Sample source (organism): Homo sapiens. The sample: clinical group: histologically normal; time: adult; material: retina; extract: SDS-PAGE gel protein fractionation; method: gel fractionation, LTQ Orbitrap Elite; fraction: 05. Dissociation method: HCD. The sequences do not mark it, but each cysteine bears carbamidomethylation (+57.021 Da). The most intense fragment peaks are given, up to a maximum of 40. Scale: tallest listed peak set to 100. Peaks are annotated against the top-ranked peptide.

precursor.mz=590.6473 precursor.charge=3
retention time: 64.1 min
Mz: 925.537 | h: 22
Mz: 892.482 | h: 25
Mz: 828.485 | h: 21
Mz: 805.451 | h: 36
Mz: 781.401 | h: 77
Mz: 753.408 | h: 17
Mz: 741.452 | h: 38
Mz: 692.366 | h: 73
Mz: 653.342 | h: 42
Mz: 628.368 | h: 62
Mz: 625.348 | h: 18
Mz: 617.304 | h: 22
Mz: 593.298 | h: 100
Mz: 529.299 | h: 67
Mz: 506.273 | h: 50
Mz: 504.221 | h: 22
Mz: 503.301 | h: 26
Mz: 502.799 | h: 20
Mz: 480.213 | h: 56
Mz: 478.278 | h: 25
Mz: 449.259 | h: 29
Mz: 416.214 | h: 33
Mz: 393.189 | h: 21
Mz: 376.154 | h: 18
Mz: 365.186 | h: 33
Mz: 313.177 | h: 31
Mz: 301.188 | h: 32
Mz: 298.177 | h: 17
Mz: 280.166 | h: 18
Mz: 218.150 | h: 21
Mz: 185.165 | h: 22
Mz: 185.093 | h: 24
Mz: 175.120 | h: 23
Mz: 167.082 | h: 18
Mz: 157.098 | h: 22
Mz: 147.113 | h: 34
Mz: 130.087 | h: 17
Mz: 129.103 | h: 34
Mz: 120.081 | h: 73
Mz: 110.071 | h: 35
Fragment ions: 147.11 y1, 218.15 y2, 365.19 y3, 480.21 y4, 593.30 y5, 692.37 y6, 805.45 y7, 892.48 y8, 393.19 b4, 506.27 b5, 653.34 b6, 781.40 b7, 129.10 y1-H2O, 130.09 y1-NH3, 301.19 y3-CH4SO, 416.21 y4-CH4SO, 529.30 y5-CH4SO, 628.37 y6-CH4SO, 741.45 y7-CH4SO, 828.49 y8-CH4SO, 925.54 y9-CH4SO, 478.28 a5, 625.35 a6, 753.41 a7, 157.10 internal-PS-CO, 167.08 internal-PS-H2O, 185.09 internal-PS, 280.17 internal-PSL-H2O, 298.18 internal-PSL, 376.15 internal-LDM[Oxidation], 110.07 immonium H, 120.08 immonium F
Putative peptide: GPTHLFQPSLVLDM[Oxidation]AK (confidence 99%)
Modified residues: oxidation on M14
Calculated mass: 1768.9182 Da
Backbone bonds with an ion: 12 of 15
From protein: Retinol-binding protein 3 (RBP3, P10745)
Protein positions: 18-33
Protein's organism: Homo sapiens
Observed mass: 1768.920 Da